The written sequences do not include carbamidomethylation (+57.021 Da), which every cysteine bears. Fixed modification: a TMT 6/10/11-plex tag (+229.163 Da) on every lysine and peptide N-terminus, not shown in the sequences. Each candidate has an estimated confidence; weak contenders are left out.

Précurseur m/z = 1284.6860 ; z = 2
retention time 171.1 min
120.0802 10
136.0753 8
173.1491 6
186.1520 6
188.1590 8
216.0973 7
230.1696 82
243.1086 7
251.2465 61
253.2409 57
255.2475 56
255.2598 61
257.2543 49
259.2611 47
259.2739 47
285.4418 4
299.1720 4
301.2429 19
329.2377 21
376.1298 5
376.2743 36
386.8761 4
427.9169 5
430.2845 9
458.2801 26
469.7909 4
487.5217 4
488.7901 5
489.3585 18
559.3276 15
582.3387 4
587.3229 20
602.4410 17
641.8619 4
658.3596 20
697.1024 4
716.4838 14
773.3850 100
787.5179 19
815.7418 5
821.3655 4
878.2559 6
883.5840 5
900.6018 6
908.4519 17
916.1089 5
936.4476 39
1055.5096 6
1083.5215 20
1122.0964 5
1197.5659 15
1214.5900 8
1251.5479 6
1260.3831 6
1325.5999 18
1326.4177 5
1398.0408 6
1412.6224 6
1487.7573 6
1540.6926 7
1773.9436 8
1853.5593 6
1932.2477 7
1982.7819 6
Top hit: VEEAN(+0.98)YFNQSQQLANLLK (prob. 99%)
Mods: deamidation on N5
Elemental formula: C109[13C]8H184N26[15N]2O36
Precursor mass error: -2.4 ppm
Explained intensity: 50%
Bonds covered: 15 of 17
Protein: NADH-ubiquinone oxidoreductase 75 kDa subunit, mitochondrial (MGAL_10B061494, A0A8B6H6W6)
Position in protein: 753-770
Measured neutral mass: 2567.357 Da
Ion assignments: 120.0802 = immonium F, 136.0753 = immonium Y, 216.0973 = int. QS, 230.1696 = whole tag, 243.1086 = int. NQ, 299.1720 = int. LAN, 301.2429 = a1, 329.2377 = b1, 376.2743 = y1, 430.2845 = a2, 458.2801 = b2, 489.3585 = y2, 559.3276 = a3, 587.3229 = b3, 602.4410 = y3, 658.3596 = b4, 716.4838 = y4, 773.3850 = b5, 787.5179 = y5, 883.5840 = y6-NH3, 900.6018 = y6, 908.4519 = a6, 936.4476 = b6, 1083.5215 = b7, 1197.5659 = b8, 1540.6926 = b11

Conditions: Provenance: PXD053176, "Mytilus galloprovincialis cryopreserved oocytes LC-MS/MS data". Organism of origin: Mytilus galloprovincialis. Enzyme used for proteolysis: trypsin. Spectra from LTQ Orbitrap Elite.